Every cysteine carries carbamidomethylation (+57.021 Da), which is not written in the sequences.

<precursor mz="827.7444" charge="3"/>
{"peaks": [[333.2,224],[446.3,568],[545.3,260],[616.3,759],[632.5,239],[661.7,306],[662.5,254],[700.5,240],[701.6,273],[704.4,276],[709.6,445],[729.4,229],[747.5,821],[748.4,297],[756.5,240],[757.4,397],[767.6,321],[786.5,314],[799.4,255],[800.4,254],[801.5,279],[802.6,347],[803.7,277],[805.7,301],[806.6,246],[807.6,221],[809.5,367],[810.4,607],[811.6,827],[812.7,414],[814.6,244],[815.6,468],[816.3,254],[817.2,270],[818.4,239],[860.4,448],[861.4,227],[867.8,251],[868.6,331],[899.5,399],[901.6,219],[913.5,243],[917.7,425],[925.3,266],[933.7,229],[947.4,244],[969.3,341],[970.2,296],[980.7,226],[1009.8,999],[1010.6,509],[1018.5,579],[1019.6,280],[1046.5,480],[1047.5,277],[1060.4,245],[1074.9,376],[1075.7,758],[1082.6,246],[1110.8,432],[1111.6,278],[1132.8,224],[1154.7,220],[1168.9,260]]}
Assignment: M[+15.9949]QQLVSEFQNTLDALDSVIASR (strong)
Backbone bonds with an ion: 10 of 21
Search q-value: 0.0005
Observed mass: 2480.211 Da
Order not fixed by the main ion series: M1-V5, S6-T11, D13-A14, S21-R22
Explained peaks: [(811.6, "b(14)²⁺"), (747.5, "y(7)"), (616.3, "b(5)"), (1018.5, "b(18)²⁺"), (446.3, "y(4)"), (1046.5, "y(10)"), (860.4, "y(8)"), (1110.8, "b(20)²⁺"), (1074.9, "b(19)²⁺"), (802.6, "b(14)-H2O²⁺"), (969.3, "b(17)²⁺"), (661.7, "b(11)²⁺"), (748.4, "y(7) M+1"), (1047.5, "y(10) M+1"), (925.3, "b(16)²⁺"), (545.3, "y(5)"), (867.8, "b(15)²⁺"), (913.5, "y(9)-H2O"), (632.5, "y(6)"), (933.7, "y(17)²⁺"), (729.4, "y(7)-H2O"), (861.4, "y(8) M+1"), (333.2, "y(3)")]

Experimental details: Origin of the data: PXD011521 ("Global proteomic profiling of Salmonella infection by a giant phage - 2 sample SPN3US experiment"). Proteins were digested with trypsin. The mass spectrometer used for acquisition was LTQ Orbitrap Velos. Low-resolution MS/MS; allow 0.5 m/z on fragment masses.